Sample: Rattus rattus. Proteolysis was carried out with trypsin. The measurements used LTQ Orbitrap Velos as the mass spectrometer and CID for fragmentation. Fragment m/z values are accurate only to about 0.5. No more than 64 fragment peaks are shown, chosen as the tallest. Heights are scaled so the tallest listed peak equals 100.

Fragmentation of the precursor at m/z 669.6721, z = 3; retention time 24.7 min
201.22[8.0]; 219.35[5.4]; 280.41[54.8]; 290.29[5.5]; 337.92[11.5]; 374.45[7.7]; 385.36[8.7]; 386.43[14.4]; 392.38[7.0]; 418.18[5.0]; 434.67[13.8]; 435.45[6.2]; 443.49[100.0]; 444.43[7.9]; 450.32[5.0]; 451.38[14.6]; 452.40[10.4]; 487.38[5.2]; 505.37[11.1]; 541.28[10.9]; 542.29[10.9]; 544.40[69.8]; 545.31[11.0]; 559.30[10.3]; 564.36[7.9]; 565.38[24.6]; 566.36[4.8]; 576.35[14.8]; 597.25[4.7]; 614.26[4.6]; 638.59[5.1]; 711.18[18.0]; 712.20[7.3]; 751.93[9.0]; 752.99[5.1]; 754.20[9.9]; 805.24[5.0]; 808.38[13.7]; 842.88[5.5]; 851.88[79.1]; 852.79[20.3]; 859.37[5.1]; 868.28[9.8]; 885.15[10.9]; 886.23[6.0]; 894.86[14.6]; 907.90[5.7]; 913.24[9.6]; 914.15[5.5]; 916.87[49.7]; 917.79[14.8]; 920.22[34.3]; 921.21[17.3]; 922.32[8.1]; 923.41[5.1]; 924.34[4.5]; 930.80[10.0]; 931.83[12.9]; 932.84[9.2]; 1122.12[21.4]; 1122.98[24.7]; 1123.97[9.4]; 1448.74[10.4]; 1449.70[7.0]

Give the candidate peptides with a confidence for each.
  (itraq8)-SLATQDSDNPDLRDR | firm, 99%

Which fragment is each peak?
280.41 (y_4^2); 337.92 (y_5^2); 386.43 (y_6^2); 443.49 (y_7^2); 505.37 (b_2); 541.28 (y_4-18); 542.29 (y_4-17); 544.40 (y_9^2); 559.30 (y_4); 576.35 (b_3); 751.93 (y_13^2); 754.20 (y_6-17); 805.24 (b_5); 808.38 (y_14^2); 859.37 (b_13^2); 868.28 (y_7-17); 885.15 (y_7); 886.23 (y_7 M+1); 907.90 (b_14-18^2); 916.87 (b_14^2); 920.22 (b_6); 921.21 (b_6 M+1); 1448.74 (b_11); 1449.70 (b_11 M+1)

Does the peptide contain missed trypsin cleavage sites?
Missed after R13; count 1.

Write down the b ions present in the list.
b2, b3, b5, b6, b11, b13 and b14.

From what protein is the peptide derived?
AP-1 complex subunit beta-1 (Ap1b1, P52303, Rattus norvegicus), residues 508 to 522; number of other genes with the same peptide: 1.